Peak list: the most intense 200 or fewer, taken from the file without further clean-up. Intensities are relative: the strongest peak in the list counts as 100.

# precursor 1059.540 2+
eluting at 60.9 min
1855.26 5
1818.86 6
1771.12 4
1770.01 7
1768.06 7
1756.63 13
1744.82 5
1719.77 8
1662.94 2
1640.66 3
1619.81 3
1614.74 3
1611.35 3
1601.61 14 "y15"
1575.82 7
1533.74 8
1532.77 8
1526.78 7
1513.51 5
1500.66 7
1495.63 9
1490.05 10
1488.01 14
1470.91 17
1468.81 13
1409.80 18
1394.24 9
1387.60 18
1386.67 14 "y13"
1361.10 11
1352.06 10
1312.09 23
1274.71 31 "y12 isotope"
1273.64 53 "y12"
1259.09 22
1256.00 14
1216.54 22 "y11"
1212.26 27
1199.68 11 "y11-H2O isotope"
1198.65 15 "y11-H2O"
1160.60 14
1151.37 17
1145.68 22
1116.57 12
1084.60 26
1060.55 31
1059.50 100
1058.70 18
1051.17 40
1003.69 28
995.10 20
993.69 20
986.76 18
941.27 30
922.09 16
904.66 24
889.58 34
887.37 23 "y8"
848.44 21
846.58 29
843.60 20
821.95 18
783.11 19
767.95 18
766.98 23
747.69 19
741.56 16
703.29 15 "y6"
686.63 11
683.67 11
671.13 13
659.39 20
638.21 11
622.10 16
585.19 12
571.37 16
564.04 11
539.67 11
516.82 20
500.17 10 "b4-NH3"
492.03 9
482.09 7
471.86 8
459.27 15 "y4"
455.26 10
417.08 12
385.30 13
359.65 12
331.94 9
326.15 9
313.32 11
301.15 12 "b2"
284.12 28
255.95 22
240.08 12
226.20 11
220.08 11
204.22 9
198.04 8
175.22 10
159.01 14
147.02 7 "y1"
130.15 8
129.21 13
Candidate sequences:
* WNTDNTLGTEVALEDKLAK (99%)
Molecular formula: C92H148N24O33
Monoisotopic mass: 2117.0641 Da
Bonds covered: 9 of 18
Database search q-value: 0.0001
Order not fixed by the main ion series: W1-N2, T3-D4, N5-T6, T9-V11, A12-L13, E14-D15, K16-A18

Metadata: Organism(s): Xenopus laevis. The sample: material: egg extract; extract: biotinylated H3.3 N-terminal tail peptide pull-down, streptavidin beads. Digestion was done with trypsin. Recorded with HCD fragmentation (instrument: Orbitrap Fusion). Fragment masses are of low resolution, good to about 0.5 m/z.